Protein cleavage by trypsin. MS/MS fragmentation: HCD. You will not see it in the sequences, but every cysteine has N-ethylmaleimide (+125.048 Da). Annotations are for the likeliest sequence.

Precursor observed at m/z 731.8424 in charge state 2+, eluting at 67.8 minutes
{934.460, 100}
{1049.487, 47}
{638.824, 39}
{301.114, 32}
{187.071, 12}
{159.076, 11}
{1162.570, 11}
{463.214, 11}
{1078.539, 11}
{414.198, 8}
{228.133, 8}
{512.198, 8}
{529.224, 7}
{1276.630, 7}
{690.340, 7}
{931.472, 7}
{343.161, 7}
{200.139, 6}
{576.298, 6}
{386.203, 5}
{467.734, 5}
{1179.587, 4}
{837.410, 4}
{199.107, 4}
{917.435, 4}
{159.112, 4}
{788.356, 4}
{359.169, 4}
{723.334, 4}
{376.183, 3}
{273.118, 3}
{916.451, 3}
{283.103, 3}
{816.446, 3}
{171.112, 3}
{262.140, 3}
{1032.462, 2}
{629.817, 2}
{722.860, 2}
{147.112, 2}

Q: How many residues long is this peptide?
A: It contains 13 residues.

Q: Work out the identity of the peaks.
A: 147.112 is y1, 262.140 is y2, 376.183 is y3, 463.214 is y4, 576.298 is y5, 690.340 is y6, 837.410 is y7, 934.460 is y8, 467.734 is y8^2+, 1049.487 is y9, 1162.570 is y10, 187.071 is b2, 301.114 is b3, 414.198 is b4, 529.224 is b5, 916.451 is y8-H2O, 917.435 is y8-NH3, 1032.462 is y9-NH3, 283.103 is b3-H2O, 512.198 is b5-NH3, 159.076 is a2, 273.118 is a3, 386.203 is a4, 723.334 is parent-NH3^2+, 200.139 is int NL-CO, 228.133 is int NL, 343.161 is int NLD, 359.169 is int PFN

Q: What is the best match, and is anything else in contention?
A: DANLDPFNLSNDK
Certainty: 99%

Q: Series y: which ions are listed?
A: y1, y2, y3, y4, y5, y6, y7, y8, y9 and y10.

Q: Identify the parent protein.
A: Atypical/TAF1 protein kinase (FGENESH: predicted gene_1.38, A0A0K3C6A7, Rhodotorula toruloides), residues 395 to 407.

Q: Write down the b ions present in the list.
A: b2, b3, b4 and b5.